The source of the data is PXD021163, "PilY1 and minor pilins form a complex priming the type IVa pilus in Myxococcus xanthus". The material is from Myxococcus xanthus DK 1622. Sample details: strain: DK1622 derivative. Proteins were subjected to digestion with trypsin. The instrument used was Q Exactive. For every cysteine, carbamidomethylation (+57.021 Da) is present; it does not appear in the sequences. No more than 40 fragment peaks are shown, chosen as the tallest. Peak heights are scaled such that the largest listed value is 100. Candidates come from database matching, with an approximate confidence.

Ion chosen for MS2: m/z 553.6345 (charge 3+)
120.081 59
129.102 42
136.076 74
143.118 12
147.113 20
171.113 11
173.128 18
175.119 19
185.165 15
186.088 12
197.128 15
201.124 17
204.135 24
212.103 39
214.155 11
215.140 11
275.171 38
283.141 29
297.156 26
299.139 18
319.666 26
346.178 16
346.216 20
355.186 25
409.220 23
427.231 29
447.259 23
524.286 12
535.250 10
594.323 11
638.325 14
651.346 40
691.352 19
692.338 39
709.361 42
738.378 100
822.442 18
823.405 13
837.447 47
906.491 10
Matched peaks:
| m/z | ion |
|---|---|
| 147.113 | y1 |
| 204.135 | y2 |
| 275.171 | y3 |
| 447.259 | y5 |
| 594.323 | y6 |
| 651.346 | y7 |
| 738.378 | y8 |
| 837.447 | y9 |
| 427.231 | b4 |
| 524.286 | b5 |
| 638.325 | b6 |
| 709.361 | b7 |
| 822.442 | b8 |
| 129.102 | y1-H2O |
| 409.220 | b4-H2O |
| 691.352 | b7-H2O |
| 692.338 | b7-NH3 |
| 214.155 | a2 |
| 186.088 | int AN |
| 212.103 | int NP |
| 283.141 | int ANP |
| 120.081 | immonium F |
ID: QLANPNALVSGFTAAGK 0.99
Formula: C73H119N21O23; Monoisotopic mass: 1657.8788 Da; Share of listed intensity explained: 66%; Bond coverage: 12 of 16; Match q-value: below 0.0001